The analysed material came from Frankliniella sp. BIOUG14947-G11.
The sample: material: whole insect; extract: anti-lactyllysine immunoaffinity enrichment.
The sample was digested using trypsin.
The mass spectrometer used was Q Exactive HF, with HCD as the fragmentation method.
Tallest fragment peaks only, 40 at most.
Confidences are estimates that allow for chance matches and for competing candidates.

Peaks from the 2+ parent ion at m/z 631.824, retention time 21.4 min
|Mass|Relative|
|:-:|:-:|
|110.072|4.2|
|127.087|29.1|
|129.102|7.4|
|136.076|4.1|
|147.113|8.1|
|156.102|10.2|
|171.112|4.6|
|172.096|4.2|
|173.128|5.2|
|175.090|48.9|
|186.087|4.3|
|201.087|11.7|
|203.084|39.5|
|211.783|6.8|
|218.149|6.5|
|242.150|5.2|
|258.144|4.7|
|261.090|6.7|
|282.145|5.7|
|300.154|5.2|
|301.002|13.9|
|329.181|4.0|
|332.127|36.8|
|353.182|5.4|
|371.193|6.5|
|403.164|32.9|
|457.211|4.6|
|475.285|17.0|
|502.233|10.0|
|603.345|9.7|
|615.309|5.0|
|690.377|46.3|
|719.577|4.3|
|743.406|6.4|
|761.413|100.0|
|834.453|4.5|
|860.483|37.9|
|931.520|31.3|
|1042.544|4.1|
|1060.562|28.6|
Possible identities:
  AMEAVASQGK(+72.02)AK - probable
Modifications: lactylation on K10; Formula: C52H91N15O19S; Calculated mass: 1261.6336 Da; Bonds covered: 9 of 11; Observed mass: 1261.633 Da; Order not fixed by the main ion series: A1-M2, G9-K10
Annotation: 129.102: y(1)-H2O+ | 147.113: y(1)+ | 171.112: internal-AV | 175.090: a(2)+ | 186.087: internal-QG | 201.087: internal-EA | 203.084: b(2)+ | 218.149: y(2)+ | 242.150: internal-AVA | 258.144: internal-GK(+72.02) | 261.090: internal-ME | 282.145: internal-EAV-H2O | 300.154: internal-EAV | 329.181: internal-GK(+72.02)A | 332.127: b(3)+ | 371.193: internal-EAVA | 403.164: b(4)+ | 475.285: y(4)+ | 502.233: b(5)+ | 603.345: y(5)+ | 690.377: y(6)+ | 743.406: y(7)-H2O+ | 761.413: y(7)+ | 860.483: y(8)+ | 931.520: y(9)+ | 1042.544: y(10)-H2O+ | 1060.562: y(10)+